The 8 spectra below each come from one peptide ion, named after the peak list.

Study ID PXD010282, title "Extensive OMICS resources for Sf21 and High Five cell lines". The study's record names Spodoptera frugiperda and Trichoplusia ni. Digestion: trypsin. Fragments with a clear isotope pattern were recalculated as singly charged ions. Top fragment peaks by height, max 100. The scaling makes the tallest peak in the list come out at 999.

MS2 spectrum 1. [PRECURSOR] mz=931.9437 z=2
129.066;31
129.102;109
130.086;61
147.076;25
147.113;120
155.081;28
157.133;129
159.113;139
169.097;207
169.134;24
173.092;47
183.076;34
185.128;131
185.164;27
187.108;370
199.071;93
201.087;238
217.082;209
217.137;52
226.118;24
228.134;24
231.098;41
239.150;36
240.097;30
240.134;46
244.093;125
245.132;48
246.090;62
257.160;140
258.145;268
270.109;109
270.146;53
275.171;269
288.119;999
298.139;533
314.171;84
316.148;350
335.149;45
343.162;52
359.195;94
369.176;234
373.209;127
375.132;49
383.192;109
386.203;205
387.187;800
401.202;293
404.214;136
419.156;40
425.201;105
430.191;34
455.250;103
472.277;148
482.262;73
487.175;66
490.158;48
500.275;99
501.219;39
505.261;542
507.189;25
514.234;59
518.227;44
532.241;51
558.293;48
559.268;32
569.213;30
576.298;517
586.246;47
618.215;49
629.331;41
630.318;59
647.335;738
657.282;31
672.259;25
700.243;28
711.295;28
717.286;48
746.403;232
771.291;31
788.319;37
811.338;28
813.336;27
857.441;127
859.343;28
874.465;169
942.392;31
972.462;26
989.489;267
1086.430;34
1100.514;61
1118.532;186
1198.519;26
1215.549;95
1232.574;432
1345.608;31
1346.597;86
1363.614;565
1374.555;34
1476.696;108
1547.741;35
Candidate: VSEAIMNEDQVAATEQK, very strong
Peaks accounted for:
m/z 129.102: y1-H2O
m/z 130.086: y1-NH3
m/z 147.113: y1
m/z 155.081: int AT-H2O
m/z 157.133: int AI-CO
m/z 159.113: a2
m/z 169.097: b2-H2O
m/z 173.092: int AT
m/z 183.076: int EA-H2O
m/z 185.128: int AI
m/z 187.108: b2
m/z 199.071: int SE-H2O
m/z 201.087: int EA
m/z 217.082: int SE
m/z 217.137: int IM-CO
m/z 228.134: int QV
m/z 231.098: int TE
m/z 244.093: int NE
m/z 245.132: int IM
m/z 246.090: int MN
m/z 257.160: y2-H2O
m/z 258.145: y2-NH3
m/z 270.109: int SEA-H2O
m/z 275.171: y2
m/z 288.119: int SEA
m/z 298.139: b3-H2O
m/z 314.171: int EAI
m/z 316.148: b3
m/z 343.162: int DQV
m/z 359.195: a4
m/z 369.176: b4-H2O
m/z 375.132: int MNE
m/z 386.203: y3-H2O
m/z 387.187: b4
m/z 401.202: int SEAI
m/z 404.214: y3
m/z 430.191: int ATEQ
m/z 472.277: a5
m/z 482.262: b5-H2O
m/z 487.175: int NEDQ
m/z 490.158: int MNED
m/z 500.275: b5
m/z 505.261: y4
m/z 558.293: y5-H2O
m/z 559.268: y5-NH3
m/z 576.298: y5
m/z 647.335: y6
m/z 746.403: y7
m/z 857.441: y8-NH3
m/z 874.465: y8
m/z 972.462: y9-NH3
m/z 989.489: y9
m/z 1100.514: y10-H2O
m/z 1118.532: y10
m/z 1215.549: y11-NH3
m/z 1232.574: y11
m/z 1345.608: y12-H2O
m/z 1346.597: y12-NH3
m/z 1363.614: y12
m/z 1476.696: y13
m/z 1547.741: y14

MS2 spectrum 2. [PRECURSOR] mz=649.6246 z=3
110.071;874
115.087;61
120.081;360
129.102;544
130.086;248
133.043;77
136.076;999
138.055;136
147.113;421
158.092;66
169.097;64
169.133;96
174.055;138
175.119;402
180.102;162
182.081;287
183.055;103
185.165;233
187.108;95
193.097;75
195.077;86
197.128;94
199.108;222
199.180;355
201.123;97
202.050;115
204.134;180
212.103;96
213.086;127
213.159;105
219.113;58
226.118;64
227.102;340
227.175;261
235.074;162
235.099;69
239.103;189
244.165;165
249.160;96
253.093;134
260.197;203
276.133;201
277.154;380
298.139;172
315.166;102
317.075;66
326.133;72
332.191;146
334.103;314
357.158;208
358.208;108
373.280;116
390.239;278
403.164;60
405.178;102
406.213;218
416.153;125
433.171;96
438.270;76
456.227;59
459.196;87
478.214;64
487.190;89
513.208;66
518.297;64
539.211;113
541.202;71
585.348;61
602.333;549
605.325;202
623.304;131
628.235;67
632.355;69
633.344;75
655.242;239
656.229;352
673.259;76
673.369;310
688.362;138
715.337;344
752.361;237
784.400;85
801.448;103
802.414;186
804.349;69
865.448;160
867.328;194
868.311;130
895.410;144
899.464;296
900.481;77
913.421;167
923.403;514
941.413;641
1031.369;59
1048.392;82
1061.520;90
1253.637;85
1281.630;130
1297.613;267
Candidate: QEYHDPDYPEAPVC(cam)VK, strong
Peaks accounted for:
m/z 110.071: imm H
m/z 129.102: y1-H2O
m/z 130.086: y1-NH3
m/z 133.043: imm C(cam)
m/z 136.076: imm Y
m/z 147.113: y1
m/z 298.139: int PEA
m/z 357.158: int PVC(cam)
m/z 403.164: b3-H2O
m/z 406.213: y3
m/z 416.153: int YHD
m/z 456.227: int PVC(cam)V
m/z 513.208: int YHDP
m/z 541.202: b4-NH3
m/z 602.333: y5
m/z 655.242: b5-H2O
m/z 656.229: b5-NH3
m/z 673.259: b5
m/z 673.369: y6
m/z 784.400: y7-H2O
m/z 802.414: y7
m/z 867.328: b7-H2O
m/z 868.311: b7-NH3
m/z 899.464: y8
m/z 1031.369: b8-NH3
m/z 1048.392: b8

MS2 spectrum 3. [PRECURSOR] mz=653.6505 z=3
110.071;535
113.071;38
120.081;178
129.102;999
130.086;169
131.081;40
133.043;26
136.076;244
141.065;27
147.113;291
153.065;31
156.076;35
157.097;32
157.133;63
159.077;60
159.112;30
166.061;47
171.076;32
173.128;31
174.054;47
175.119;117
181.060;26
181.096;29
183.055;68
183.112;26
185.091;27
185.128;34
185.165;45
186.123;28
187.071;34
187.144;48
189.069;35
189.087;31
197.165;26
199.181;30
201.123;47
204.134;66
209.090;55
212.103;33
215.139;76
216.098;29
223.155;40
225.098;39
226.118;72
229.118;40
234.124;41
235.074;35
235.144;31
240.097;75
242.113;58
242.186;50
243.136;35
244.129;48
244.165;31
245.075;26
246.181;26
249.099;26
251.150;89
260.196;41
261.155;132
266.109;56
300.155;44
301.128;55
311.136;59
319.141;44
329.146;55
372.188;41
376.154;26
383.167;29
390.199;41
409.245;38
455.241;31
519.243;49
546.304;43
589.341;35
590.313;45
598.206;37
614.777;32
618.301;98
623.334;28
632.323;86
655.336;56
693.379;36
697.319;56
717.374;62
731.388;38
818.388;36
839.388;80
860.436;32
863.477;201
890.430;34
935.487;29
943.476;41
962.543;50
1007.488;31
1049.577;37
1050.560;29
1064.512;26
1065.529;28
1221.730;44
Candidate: LKEDSHEIM(ox)EVLEENK, very strong
Peaks accounted for:
m/z 110.071: imm H
m/z 129.102: y1-H2O
m/z 130.086: y1-NH3
m/z 131.081: y2++
m/z 147.113: y1
m/z 242.186: b2
m/z 244.129: y2-NH3
m/z 261.155: y2
m/z 372.188: y3-H2O
m/z 376.154: int M(ox)EV
m/z 390.199: y3
m/z 519.243: y4
m/z 614.777: b10++
m/z 632.323: y5
m/z 731.388: y6
m/z 839.388: b7
m/z 860.436: y7
m/z 943.476: y8-CH4SO

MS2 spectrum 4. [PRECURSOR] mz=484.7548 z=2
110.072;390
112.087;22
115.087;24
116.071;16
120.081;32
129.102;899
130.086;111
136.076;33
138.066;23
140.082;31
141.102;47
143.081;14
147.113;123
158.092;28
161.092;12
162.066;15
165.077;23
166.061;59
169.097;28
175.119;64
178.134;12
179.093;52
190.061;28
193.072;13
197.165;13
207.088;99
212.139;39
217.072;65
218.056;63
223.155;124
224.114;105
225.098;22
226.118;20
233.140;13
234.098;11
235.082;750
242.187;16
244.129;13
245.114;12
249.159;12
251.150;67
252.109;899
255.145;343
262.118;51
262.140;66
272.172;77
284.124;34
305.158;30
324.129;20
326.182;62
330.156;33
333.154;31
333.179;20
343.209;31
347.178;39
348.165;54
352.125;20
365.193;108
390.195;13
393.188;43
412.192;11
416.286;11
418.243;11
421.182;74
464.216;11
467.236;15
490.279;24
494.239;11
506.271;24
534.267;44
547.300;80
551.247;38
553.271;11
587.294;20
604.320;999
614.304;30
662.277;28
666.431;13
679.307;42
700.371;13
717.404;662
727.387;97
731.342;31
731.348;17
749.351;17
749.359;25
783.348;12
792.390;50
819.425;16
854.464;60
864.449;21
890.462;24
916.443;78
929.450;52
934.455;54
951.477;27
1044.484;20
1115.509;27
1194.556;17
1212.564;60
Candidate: NHIGGFAPR, very strong
Peaks accounted for:
m/z 110.072: imm H
m/z 112.087: imm R-NH3
m/z 120.081: imm F
m/z 141.102: int AP-CO
m/z 158.092: y1-NH3
m/z 169.097: int AP
m/z 175.119: y1
m/z 223.155: int HI-CO
m/z 224.114: a2
m/z 234.098: b2-H2O
m/z 235.082: b2-NH3
m/z 251.150: int HI
m/z 252.109: b2
m/z 255.145: y2-NH3
m/z 262.118: int GGF
m/z 272.172: y2
m/z 326.182: y3-NH3
m/z 333.154: int GGFA
m/z 343.209: y3
m/z 348.165: b3-NH3
m/z 365.193: b3
m/z 490.279: y4
m/z 547.300: y5
m/z 587.294: y6-NH3
m/z 604.320: y6
m/z 700.371: y7-NH3
m/z 717.404: y7
m/z 854.464: y8

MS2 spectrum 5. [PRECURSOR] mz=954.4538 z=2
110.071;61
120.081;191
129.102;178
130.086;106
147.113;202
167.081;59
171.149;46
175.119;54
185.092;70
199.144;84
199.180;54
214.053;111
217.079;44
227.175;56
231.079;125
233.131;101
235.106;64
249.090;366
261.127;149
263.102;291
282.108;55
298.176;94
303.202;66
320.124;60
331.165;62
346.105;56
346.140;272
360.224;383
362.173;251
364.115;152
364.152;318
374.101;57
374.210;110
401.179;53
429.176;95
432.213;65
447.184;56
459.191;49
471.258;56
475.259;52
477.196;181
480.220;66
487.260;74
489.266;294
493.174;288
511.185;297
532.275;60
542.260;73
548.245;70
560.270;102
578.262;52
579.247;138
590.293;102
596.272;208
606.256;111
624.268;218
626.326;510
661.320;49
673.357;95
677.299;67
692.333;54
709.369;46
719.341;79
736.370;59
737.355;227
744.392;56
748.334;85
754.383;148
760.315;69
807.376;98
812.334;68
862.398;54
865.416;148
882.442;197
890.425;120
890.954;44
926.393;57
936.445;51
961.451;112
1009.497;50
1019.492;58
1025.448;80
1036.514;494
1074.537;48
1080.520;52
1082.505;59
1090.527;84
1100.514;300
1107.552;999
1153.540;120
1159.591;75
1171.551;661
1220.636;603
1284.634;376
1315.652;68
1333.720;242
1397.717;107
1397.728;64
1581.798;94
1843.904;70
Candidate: FDTM(ox)LLAM(ox)AQQHEGGVK, very strong
Peaks accounted for:
m/z 110.071: imm H
m/z 120.081: imm F
m/z 129.102: y1-H2O
m/z 130.086: y1-NH3
m/z 147.113: y1
m/z 199.180: int LL-CO
m/z 227.175: int LL
m/z 231.079: int TM(ox)-H2O
m/z 233.131: int M(ox)L-CO
m/z 235.106: a2
m/z 249.090: int TM(ox)
m/z 261.127: int M(ox)L
m/z 263.102: b2
m/z 303.202: y3
m/z 346.105: int DTM(ox)-H2O
m/z 346.140: b3-H2O
m/z 360.224: y4
m/z 362.173: int TM(ox)L
m/z 364.115: int DTM(ox)
m/z 364.152: b3
m/z 374.210: int M(ox)LL
m/z 447.184: b4-CH4SO
m/z 471.258: y5-H2O
m/z 475.259: int TM(ox)LL
m/z 489.266: y5
m/z 493.174: b4-H2O
m/z 511.185: b4
m/z 560.270: b5-CH4SO
m/z 596.272: a5
m/z 606.256: b5-H2O
m/z 624.268: b5
m/z 626.326: y6
m/z 673.357: b6-CH4SO
m/z 719.341: b6-H2O
m/z 736.370: y7-H2O
m/z 737.355: b6
m/z 744.392: b7-CH4SO
m/z 754.383: y7
m/z 865.416: y8-NH3
m/z 882.442: y8
m/z 936.445: y9-NH3
m/z 1036.514: y10-CH4SO
m/z 1082.505: y10-H2O
m/z 1090.527: b10-CH4SO
m/z 1100.514: y10
m/z 1107.552: y11-CH4SO
m/z 1153.540: y11-H2O
m/z 1171.551: y11
m/z 1220.636: y12-CH4SO
m/z 1284.634: y12
m/z 1333.720: y13-CH4SO
m/z 1397.717: y13
m/z 1581.798: y15-CH4SO

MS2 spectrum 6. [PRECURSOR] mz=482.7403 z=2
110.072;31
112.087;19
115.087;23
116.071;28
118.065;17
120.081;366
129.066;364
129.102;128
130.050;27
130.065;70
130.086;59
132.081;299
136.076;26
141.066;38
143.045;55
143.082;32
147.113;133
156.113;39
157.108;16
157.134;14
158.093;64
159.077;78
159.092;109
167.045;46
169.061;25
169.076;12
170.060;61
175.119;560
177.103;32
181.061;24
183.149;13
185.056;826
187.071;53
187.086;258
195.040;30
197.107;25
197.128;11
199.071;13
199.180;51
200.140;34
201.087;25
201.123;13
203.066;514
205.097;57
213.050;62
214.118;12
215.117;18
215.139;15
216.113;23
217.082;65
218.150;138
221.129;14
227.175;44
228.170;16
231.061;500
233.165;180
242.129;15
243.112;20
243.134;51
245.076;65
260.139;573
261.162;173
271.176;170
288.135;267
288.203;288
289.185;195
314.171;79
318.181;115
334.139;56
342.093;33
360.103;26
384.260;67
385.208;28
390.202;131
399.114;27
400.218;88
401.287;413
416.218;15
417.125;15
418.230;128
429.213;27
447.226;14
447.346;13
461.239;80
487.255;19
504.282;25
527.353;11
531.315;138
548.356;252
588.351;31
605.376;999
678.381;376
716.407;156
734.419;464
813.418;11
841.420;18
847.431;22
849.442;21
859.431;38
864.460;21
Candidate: DDEGFLLR, very strong
Peaks accounted for:
m/z 112.087: imm R-NH3
m/z 120.081: imm F
m/z 157.108: y1-H2O
m/z 158.093: y1-NH3
m/z 159.077: int EG-CO
m/z 169.061: int EG-H2O
m/z 175.119: y1
m/z 177.103: int GF-CO
m/z 187.071: int EG
m/z 199.180: int LL-CO
m/z 203.066: a2
m/z 205.097: int GF
m/z 213.050: b2-H2O
m/z 217.082: int DE-CO
m/z 227.175: int LL
m/z 231.061: b2
m/z 245.076: int DE
m/z 271.176: y2-NH3
m/z 288.203: y2
m/z 318.181: int GFL
m/z 334.139: int EGF
m/z 342.093: b3-H2O
m/z 360.103: b3
m/z 384.260: y3-NH3
m/z 399.114: b4-H2O
m/z 401.287: y3
m/z 416.218: y7-H2O++
m/z 417.125: b4
m/z 447.226: int EGFL
m/z 548.356: y4
m/z 588.351: y5-NH3
m/z 605.376: y5
m/z 716.407: y6-H2O
m/z 734.419: y6
m/z 849.442: y7

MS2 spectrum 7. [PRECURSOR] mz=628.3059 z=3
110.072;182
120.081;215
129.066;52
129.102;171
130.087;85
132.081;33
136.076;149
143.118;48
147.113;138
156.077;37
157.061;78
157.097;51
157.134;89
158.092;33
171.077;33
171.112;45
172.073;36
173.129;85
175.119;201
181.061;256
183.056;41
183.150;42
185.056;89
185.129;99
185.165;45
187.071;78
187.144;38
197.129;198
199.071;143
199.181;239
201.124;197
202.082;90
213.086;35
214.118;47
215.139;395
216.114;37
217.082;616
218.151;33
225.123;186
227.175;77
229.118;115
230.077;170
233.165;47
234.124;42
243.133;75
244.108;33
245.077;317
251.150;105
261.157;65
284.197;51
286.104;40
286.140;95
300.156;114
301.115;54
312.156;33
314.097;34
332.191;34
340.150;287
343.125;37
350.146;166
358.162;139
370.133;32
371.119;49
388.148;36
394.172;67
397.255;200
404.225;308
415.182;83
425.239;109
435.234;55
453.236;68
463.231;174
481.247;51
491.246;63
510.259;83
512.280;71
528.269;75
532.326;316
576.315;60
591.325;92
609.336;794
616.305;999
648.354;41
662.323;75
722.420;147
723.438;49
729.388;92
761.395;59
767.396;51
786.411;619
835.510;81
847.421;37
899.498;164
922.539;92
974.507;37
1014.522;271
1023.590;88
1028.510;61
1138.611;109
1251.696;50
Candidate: DESNGELDTSLLPDHLK, very strong
Peaks accounted for:
m/z 110.072: imm H
m/z 129.102: y1-H2O
m/z 130.087: y1-NH3
m/z 147.113: y1
m/z 217.082: a2
m/z 245.077: b2
m/z 300.156: int GEL
m/z 301.115: int NGE
m/z 314.097: b3-H2O
m/z 340.150: int ELD-H2O
m/z 350.146: int PDH
m/z 358.162: int ELD
m/z 388.148: int ESNG
m/z 397.255: y3
m/z 415.182: int GELD
m/z 463.231: int LPDH
m/z 512.280: y4
m/z 591.325: y5-H2O
m/z 609.336: y5
m/z 722.420: y6
m/z 767.396: y14-H2O++
m/z 835.510: y7
m/z 922.539: y8
m/z 1023.590: y9
m/z 1138.611: y10
m/z 1251.696: y11

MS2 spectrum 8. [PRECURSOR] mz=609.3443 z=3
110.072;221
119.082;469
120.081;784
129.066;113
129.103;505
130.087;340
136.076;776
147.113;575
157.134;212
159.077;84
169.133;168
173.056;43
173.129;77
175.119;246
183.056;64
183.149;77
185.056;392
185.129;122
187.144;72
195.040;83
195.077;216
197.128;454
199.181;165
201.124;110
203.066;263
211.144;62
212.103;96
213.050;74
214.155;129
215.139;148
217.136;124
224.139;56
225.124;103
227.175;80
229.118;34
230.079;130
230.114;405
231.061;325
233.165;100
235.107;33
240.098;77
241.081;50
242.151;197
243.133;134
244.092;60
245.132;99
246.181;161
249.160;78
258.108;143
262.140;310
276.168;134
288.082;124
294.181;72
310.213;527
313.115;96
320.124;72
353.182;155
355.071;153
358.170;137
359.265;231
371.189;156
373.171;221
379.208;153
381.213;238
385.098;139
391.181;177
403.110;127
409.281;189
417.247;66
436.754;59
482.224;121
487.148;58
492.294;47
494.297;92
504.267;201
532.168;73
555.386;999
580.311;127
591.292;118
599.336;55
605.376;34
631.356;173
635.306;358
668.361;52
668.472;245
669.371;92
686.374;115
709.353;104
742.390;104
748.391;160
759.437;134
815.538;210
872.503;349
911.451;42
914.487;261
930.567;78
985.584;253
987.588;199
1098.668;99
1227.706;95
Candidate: TQQLQELILQHISFK, very strong
Peaks accounted for:
m/z 110.072: imm H
m/z 120.081: imm F
m/z 129.103: y1-H2O
m/z 130.087: y1-NH3
m/z 147.113: y1
m/z 212.103: b2-H2O
m/z 230.114: b2
m/z 276.168: y2-H2O
m/z 294.181: y2
m/z 358.170: b3
m/z 379.208: int LQH
m/z 381.213: y3
m/z 436.754: y7++
m/z 492.294: int ILQH
m/z 494.297: y4
m/z 631.356: y5
m/z 742.390: y6-NH3
m/z 872.503: y7
m/z 985.584: y8
m/z 1098.668: y9
m/z 1227.706: y10